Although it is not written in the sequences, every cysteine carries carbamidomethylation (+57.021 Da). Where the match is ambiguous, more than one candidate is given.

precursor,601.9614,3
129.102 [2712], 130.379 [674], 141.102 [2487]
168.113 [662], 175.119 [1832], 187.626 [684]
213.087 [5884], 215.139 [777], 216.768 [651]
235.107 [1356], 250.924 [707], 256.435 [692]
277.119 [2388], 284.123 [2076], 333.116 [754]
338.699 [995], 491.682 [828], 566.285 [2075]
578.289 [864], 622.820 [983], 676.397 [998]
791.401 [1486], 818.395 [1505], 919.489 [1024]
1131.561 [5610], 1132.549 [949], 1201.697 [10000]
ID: APDFELPDQDMKNRK (90%)
Chemical formula: C77H122N22O26S
Theoretical neutral mass: 1802.8621 Da
Mass error: +0.1 ppm
Bond coverage: 6 of 14
Precursor neutral mass: 1802.862 Da
Peaks accounted for:
129.102 [2712] <y1-H2O>, 130.379 [674] <?>, 141.102 [2487] <a2>
168.113 [662] <?>, 175.119 [1832] <?>, 187.626 [684] <?>
213.087 [5884] <?>, 215.139 [777] <?>, 216.768 [651] <?>
235.107 [1356] <?>, 250.924 [707] <?>, 256.435 [692] <?>
277.119 [2388] <?>, 284.123 [2076] <b3>, 333.116 [754] <?>
338.699 [995] <y5 2+>, 491.682 [828] <?>, 566.285 [2075] <y9 2+>
578.289 [864] <?>, 622.820 [983] <y10 2+>, 676.397 [998] <y5>
791.401 [1486] <?>, 818.395 [1505] <y13 2+>, 919.489 [1024] <y7>
1131.561 [5610] <y9>, 1132.549 [949] <?>, 1201.697 [10000] <?>

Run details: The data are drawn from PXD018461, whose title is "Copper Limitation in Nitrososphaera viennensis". Sample from Nitrososphaera viennensis EN76. Sample conditions: strain: EN76; material: cells; treatment: copper limitation (TETA chelator); time: 13 days; extract: TRIzol protein extract. Proteins were digested with trypsin. MS used: Q Exactive Plus. Fragment peaks have been charge-reduced to 1+ wherever their charge could be determined.